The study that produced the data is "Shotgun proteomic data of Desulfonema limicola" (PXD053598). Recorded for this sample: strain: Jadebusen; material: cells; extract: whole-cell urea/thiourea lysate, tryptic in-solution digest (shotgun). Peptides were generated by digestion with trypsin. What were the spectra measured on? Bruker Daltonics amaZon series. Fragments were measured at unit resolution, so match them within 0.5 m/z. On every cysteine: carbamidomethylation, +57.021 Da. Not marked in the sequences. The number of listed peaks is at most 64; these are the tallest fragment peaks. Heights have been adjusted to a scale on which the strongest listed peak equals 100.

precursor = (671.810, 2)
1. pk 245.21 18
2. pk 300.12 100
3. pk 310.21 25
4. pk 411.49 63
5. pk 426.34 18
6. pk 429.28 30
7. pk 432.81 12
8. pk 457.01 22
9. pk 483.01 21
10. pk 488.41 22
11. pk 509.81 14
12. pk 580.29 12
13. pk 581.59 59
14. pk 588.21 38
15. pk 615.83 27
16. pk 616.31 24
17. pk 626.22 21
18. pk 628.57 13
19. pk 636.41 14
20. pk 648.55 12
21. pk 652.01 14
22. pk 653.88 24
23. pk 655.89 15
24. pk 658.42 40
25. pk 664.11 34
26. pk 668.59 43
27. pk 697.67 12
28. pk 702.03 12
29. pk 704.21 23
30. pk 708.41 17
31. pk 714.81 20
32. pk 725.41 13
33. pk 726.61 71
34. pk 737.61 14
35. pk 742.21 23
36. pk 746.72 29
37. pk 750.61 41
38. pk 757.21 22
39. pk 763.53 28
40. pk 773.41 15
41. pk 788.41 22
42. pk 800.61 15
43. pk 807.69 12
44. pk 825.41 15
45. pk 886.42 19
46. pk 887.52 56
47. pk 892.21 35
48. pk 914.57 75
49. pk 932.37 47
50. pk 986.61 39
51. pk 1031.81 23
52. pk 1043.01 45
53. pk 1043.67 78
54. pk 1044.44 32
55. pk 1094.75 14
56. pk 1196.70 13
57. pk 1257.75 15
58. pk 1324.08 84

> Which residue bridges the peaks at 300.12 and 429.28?
gap=129.16; residue=glutamate (E); residue mass=129.04

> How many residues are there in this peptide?
Length: 11 residues.

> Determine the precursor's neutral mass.
1341.605 Da, from (m/z − 1.00728) × 2.

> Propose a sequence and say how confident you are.
* IWEDMSGITYK, confident

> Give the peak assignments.
300.12 -> b(2); 310.21 -> y(2); 411.49 -> y(3); 429.28 -> b(3); 581.59 -> y(5); 668.59 -> y(6); 914.57 -> y(8); 932.37 -> b(8); 1043.67 -> y(9); 1196.70 -> b(10)

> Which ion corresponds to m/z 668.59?
At m/z 668.59: y(6), corresponding to the last 6 residues (SGITYK), charge 1+.